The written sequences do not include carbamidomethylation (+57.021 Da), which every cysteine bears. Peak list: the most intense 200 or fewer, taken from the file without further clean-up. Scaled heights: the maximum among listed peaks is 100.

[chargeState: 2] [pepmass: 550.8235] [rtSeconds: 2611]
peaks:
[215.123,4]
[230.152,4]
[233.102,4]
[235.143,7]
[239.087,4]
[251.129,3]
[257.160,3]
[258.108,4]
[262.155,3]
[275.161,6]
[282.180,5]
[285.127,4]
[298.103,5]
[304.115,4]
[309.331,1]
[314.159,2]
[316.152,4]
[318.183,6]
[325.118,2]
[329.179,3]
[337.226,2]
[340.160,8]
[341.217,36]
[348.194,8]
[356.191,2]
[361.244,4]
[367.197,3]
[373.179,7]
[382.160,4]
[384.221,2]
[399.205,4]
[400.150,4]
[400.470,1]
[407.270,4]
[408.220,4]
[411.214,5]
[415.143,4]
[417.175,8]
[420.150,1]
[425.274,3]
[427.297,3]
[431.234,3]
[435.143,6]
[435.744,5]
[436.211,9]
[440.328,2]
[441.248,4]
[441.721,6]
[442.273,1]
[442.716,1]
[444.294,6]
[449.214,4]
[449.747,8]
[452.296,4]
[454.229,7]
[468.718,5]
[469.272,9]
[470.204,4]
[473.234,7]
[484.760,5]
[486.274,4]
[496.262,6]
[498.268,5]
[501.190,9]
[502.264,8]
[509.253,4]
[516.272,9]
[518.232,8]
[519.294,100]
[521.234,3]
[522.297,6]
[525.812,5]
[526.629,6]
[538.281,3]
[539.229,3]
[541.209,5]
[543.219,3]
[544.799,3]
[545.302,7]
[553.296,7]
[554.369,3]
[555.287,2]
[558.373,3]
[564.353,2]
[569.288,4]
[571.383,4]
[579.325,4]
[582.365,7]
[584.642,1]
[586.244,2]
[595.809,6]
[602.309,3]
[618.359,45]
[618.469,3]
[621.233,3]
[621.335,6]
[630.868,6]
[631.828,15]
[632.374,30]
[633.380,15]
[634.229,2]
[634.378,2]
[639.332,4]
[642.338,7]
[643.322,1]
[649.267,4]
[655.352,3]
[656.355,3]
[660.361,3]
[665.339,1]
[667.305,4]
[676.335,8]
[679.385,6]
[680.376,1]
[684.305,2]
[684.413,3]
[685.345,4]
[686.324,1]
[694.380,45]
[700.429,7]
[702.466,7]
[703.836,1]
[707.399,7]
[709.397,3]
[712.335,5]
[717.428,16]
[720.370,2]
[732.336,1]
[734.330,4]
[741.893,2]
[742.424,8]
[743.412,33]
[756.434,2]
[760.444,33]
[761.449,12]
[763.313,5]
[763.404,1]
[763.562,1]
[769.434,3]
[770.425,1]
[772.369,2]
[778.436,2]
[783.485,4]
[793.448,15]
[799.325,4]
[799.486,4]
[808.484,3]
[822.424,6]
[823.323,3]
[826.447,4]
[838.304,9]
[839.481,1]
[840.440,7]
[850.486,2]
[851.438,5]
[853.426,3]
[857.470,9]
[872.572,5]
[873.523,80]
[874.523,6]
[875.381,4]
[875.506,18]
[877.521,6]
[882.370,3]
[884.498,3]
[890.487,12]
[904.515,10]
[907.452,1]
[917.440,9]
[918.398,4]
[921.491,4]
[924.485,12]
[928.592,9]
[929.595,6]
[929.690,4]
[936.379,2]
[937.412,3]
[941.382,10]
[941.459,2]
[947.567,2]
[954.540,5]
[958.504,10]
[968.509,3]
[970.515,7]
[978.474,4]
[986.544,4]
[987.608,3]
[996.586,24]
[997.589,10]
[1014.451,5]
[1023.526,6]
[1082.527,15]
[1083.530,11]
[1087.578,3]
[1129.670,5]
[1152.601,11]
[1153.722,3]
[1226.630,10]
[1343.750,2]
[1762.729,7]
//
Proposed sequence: NLLQIPFQK, strong, 95%
Elemental formula: C52H85N13O13
Theoretical neutral mass: 1099.6390 Da
Bond coverage: 5 of 8
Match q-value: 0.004
Protein match: Sterol desaturase/sphingolipid hydroxylase, fatty acid hydroxylase superfamily (SAMN05444388_105109, A0A1M5NS54)
Precursor neutral mass: 1099.632 Da
Residues the ladder does not order: N1-L2, P6-Q8
Peak assignments:
- y(2)-H2O, 257.160
- b(3), 341.217
- b(4), 469.272
- int(QIPF), 486.274
- y(4)-NH3, 502.264
- y(4), 519.294
- a(5), 554.369
- b(5)-H2O, 564.353
- b(5), 582.365
- y(5), 632.374
- y(5) iso1, 633.380
- y(5) iso2, 634.378
- y(6)-NH3, 743.412
- y(6), 760.444
- y(6) iso1, 761.449
- b(7)-H2O, 808.484
- y(7), 873.523
- y(7) iso1, 874.523
- b(8), 954.540

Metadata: Sample: Flavobacterium johnsoniae. enzyme=trypsin. The instrument in this experiment was timsTOF Pro.